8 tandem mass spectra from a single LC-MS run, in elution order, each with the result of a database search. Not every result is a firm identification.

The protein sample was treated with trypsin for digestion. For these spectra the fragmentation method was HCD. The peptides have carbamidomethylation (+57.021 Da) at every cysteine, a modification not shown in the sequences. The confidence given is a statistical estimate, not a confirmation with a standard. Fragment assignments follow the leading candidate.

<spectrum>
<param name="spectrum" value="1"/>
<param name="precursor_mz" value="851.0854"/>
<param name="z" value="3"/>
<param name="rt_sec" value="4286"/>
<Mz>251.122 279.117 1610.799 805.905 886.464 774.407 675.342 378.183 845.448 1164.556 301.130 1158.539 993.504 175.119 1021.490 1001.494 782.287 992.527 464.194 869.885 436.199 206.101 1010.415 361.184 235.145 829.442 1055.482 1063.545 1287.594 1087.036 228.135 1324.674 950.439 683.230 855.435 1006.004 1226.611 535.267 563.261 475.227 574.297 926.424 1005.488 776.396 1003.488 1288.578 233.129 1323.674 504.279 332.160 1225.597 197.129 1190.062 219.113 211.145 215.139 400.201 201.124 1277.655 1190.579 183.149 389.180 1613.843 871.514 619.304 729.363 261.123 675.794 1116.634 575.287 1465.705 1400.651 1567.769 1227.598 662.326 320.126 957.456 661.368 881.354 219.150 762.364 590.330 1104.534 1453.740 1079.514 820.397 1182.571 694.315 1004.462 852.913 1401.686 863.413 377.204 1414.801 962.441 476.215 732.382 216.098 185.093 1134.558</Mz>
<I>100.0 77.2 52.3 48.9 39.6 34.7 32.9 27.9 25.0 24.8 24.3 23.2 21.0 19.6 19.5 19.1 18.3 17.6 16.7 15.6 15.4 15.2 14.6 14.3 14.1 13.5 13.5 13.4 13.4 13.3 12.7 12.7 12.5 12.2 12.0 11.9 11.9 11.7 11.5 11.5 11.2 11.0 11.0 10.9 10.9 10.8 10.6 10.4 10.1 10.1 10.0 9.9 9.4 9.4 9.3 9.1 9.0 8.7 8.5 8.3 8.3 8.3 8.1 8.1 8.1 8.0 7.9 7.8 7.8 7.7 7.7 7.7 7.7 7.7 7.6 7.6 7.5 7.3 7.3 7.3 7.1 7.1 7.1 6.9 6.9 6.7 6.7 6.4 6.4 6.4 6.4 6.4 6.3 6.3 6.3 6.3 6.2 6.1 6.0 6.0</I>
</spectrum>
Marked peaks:
y3 +TEK 377.204
y6 +EQQ 762.364
y7 +T 863.413
y8 +S 950.439
y9 +A 1021.490
y10 +H 1158.539
y11 +E 1287.594
y12 +L 1400.651
y14 +PL 1610.799
y14^2 805.905
y15^2 +V 855.435
y18^2 +GGW 1005.488
y19^2 +Y 1087.036
b2 +MF 279.117
b3 +V 378.183
y9-H2O 1003.488
y9-NH3 1004.462
a2 251.122
GGW internal 301.130
GGWV internal 400.201
YGGW internal 464.194
PLLEH internal 590.330
PLLEHA internal 661.368
Leading candidate: MFVYGGWVPLLEHASTEQQTEK selected as M+1
ID confidence: confident, 99%
Bond coverage: 13 of 21

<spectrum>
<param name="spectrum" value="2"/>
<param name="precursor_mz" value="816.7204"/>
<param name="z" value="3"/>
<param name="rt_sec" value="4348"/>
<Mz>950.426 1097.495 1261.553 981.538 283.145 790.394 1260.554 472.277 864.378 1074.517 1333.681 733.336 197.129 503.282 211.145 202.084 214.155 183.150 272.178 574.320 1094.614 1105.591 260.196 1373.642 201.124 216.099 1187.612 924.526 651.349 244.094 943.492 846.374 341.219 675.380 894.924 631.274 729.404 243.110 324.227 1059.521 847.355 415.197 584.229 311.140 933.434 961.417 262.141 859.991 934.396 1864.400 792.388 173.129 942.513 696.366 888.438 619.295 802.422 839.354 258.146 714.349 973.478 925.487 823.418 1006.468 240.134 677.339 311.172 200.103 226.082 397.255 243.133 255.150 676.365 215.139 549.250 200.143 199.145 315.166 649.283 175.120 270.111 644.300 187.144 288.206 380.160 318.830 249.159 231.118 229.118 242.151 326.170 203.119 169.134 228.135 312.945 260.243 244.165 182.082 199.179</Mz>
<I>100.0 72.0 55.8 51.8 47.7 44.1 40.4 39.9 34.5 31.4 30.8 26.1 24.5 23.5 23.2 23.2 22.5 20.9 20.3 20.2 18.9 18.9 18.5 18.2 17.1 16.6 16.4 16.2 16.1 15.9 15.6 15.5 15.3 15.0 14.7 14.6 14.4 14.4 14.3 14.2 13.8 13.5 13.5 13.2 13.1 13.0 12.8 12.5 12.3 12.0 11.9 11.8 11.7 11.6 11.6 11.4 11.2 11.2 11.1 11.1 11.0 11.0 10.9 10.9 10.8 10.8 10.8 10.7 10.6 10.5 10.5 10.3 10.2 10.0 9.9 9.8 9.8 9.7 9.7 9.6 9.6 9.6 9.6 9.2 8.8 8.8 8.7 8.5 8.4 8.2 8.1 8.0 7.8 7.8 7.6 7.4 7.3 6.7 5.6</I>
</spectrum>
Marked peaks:
y2 +IK 260.196
y4 +NE 503.282
y5 +A 574.320
y7 +DT 790.394
y8 +C 950.426
y9 +F 1097.495
y9^2 549.250
y10 +Y 1260.554
y11 +I 1373.642
y13^2 +PL 792.388
b2 +LS 201.124
b7 733.336
b8 +M 864.378
b10 +PL 1074.517
b11 +I 1187.612
b3-H2O 311.172
b8-H2O 846.374
b8-NH3 847.355
a2 173.129
PLI internal 324.227
y10 13C 1261.553
Leading candidate: LSQSTTDMPLIYFCDTANEIK selected as M+1
ID confidence: confident, 99%
Bond coverage: 11 of 20

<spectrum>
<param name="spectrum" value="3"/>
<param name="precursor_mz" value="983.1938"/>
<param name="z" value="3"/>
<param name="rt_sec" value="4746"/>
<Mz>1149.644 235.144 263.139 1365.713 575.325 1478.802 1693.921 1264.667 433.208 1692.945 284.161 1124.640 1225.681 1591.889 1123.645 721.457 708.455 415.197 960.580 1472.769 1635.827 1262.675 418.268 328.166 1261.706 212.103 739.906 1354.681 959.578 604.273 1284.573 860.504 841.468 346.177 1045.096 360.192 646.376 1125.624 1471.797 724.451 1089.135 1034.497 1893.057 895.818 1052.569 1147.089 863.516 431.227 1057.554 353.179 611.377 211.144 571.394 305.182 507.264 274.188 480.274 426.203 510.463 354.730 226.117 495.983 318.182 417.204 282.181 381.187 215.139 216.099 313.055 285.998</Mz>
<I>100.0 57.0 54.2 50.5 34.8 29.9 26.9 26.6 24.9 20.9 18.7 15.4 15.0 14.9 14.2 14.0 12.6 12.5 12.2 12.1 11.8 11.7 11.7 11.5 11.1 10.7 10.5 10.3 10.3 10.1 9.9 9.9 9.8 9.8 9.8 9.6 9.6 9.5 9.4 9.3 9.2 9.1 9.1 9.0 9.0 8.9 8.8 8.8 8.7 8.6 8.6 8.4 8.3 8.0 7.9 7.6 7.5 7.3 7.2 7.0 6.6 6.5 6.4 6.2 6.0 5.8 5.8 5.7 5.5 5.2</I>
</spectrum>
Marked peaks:
y2 +VR 274.188
y5 +ALL 571.394
y6 +H 708.455
y6^2 354.730
y10 1149.644
y10^2 575.325
y11 +D 1264.667
y12 +T 1365.713
y13 +I 1478.802
y13^2 739.906
y14 +L 1591.889
y15 +T 1692.945
y17 +SI 1893.057
y19^2 +PV 1045.096
b2 +VY 263.139
b3 +Y 426.203
a2 235.144
IT internal 215.139
TN internal 216.099
SPV internal 284.161
PTF-H2O internal 328.166
PTF internal 346.177
PTFS internal 433.208
PVSITL internal 611.377
Leading candidate: VYYPTFSPVSITLITDPTNEHALLVR selected as M+1
ID confidence: confident, 99%
Bond coverage: 13 of 25

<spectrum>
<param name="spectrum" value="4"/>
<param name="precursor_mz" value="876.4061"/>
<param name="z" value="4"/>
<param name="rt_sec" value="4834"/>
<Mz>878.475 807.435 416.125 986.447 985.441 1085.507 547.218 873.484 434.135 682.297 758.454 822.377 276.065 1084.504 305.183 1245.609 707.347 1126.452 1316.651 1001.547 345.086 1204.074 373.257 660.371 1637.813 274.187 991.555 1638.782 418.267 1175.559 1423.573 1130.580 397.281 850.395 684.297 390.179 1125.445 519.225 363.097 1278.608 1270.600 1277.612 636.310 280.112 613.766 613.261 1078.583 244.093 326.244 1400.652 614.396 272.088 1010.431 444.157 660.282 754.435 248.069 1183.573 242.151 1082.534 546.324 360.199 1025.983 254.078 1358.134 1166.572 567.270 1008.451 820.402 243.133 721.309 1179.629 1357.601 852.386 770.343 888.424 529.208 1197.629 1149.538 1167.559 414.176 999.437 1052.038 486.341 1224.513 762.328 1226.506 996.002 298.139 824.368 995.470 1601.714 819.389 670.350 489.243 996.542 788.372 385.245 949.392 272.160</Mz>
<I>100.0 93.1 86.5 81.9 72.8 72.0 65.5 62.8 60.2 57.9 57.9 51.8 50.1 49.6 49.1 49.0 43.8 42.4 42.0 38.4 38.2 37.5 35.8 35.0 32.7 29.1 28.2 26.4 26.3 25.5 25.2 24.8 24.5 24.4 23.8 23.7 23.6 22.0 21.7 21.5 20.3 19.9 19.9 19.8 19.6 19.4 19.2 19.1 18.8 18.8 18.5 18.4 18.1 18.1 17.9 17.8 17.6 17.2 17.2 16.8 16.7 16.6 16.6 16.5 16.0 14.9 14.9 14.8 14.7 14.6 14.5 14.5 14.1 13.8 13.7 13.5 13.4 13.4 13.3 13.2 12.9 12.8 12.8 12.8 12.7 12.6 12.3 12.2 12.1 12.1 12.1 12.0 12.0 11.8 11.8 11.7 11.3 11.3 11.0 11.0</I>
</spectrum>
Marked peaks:
y3 +TGK 305.183
y4 +L 418.267
y5 +Q 546.324
y6 +N 660.371
y7 +F 807.435
y8 +A 878.475
y9 +L 991.555
y10 +S 1078.583
y15 1637.813
y15^2 819.389
y18^2 +FEH 1025.983
y19^2 +L 1082.534
y21^2 +GE 1175.559
y22^2 +G 1204.074
y23^2 +F 1277.612
y24^2 +C 1357.601
b2 +DC 276.065
b3 +S 363.097
b4 +A 434.135
b5 +I 547.218
b7 +LQ 788.372
y21-H2O^2 1166.572
b3-H2O 345.086
b4-H2O 416.125
b5-H2O 529.208
b7-H2O 770.343
a2 248.069
a5 519.225
GGE internal 244.093
SAI internal 272.160
SAIL internal 385.245
FNQ internal 390.179
FEH internal 414.176
Leading candidate: DCSAILQCFGGELFEHPSCQSSLAFNQLTGK selected as M+1
ID confidence: confident, 99%
Bond coverage: 19 of 30

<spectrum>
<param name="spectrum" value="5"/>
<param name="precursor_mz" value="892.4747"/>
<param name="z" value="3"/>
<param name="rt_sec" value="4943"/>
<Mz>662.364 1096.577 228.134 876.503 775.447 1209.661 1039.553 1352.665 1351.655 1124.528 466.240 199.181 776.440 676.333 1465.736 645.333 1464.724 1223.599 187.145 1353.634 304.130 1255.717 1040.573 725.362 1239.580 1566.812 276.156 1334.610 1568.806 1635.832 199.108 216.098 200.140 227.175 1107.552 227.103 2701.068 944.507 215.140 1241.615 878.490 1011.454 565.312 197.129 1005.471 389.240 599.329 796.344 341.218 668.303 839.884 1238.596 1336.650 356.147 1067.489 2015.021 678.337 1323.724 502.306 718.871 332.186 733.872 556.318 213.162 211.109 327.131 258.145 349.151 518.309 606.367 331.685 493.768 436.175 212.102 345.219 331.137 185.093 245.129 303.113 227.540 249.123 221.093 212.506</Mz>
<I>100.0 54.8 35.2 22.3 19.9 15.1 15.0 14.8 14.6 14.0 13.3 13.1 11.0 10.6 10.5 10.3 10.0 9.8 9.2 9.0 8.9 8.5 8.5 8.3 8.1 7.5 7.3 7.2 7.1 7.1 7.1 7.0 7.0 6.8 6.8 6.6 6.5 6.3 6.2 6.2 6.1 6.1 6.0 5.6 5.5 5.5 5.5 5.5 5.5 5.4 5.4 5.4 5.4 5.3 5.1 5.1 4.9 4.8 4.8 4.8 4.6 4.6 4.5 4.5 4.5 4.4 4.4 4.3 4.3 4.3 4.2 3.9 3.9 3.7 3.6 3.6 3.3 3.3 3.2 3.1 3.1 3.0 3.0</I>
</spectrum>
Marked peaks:
y4 466.240
y5 +V 565.312
y6 +P 662.364
y6^2 331.685
y7 +L 775.447
y8 +T 876.503
y9 +Y 1039.553
y10 +G 1096.577
y11 +L 1209.661
y14 +DEI 1566.812
b2 +IN 228.134
b3 +I 341.218
b5 +NT 556.318
b12 1351.655
b12^2 676.333
b13 +I 1464.724
y6-NH3 645.333
b2-NH3 211.109
b12-NH3 1334.610
b23-NH3^2 1241.615
a2 200.140
TI-CO internal 187.145
PV internal 197.129
IL-CO internal 199.181
TI internal 215.140
NT internal 216.098
GY internal 221.093
IL internal 227.175
y6^2 13C 332.186
b12 13C 1352.665
b13 13C 1465.736
Leading candidate: ININTIDSHVDEILGYTLPVGSFR selected as M+2
ID confidence: confident, 99%
Bond coverage: 13 of 23

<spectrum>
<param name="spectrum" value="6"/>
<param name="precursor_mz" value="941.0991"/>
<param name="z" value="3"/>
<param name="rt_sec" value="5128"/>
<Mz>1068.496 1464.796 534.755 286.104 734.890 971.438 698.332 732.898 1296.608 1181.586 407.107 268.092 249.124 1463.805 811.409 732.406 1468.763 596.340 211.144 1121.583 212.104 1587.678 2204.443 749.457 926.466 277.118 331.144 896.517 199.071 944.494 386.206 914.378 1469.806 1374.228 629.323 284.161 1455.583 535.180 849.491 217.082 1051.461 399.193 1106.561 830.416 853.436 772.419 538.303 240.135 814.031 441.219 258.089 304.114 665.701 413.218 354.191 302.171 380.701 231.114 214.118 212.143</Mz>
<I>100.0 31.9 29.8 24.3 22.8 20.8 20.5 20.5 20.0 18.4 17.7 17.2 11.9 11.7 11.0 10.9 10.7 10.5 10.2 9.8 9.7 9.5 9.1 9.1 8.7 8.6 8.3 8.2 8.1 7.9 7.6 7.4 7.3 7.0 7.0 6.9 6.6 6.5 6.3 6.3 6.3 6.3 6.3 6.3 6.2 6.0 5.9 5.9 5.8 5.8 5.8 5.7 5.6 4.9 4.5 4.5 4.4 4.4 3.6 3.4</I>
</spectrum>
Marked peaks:
y4 538.303
y5 +C 698.332
y6 +L 811.409
y7 +C 971.438
y8 +P 1068.496
y8^2 534.755
y9 +L 1181.586
y10 +D 1296.608
y12 +CM 1587.678
b2 +EF 277.118
b6 629.323
b8 +SN 830.416
b10 +IY 1106.561
y8-NH3 1051.461
b9-NH3 926.466
a2 249.124
PI internal 211.144
PC internal 258.089
IASN internal 386.206
CMD internal 407.107
PIASNI internal 596.340
Leading candidate: EFAPIASNIYQCMDLPCLCSYLR
ID confidence: confident, 99%
Bond coverage: 12 of 22

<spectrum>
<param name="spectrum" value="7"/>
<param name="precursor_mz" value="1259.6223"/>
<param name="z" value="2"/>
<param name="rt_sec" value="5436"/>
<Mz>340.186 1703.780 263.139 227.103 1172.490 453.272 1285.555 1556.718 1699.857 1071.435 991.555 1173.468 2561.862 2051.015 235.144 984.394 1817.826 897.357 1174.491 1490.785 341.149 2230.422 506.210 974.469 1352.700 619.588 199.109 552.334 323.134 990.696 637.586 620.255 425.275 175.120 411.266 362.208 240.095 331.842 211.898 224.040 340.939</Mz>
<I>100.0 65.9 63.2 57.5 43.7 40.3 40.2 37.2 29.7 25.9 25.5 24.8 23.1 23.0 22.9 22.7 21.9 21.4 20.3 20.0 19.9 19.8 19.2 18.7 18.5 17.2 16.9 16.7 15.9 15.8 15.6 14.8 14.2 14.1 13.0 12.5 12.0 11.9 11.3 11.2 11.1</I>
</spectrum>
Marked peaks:
y4 506.210
y5 +N 620.255
y7 +NY 897.357
y8 +S 984.394
y9 +S 1071.435
y11 +LT 1285.555
y14 +GTL 1556.718
y15 +F 1703.780
b2 +VY 263.139
b3 +V 362.208
a2 235.144
PEL internal 340.186
PELI internal 453.272
Leading candidate: VYVPELIFGTLLTSSNYNDDEK selected as M+1
ID confidence: confident, 99%
Bond coverage: 10 of 21

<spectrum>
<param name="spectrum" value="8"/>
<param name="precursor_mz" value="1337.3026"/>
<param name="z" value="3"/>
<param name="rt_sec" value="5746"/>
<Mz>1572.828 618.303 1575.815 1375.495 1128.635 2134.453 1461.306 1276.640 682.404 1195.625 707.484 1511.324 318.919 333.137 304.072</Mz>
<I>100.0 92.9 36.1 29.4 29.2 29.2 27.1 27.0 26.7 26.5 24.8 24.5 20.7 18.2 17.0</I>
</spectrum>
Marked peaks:
y5 618.303
y10 1128.635
y14 1572.828
b11 1276.640
Leading candidate: QFEWSPTSTVLAYYSECTDAVPAEFGLLQVPSMQR selected as M+2
ID confidence: tentative, 60%
Other candidates: another sequence or form (tentative, 40%)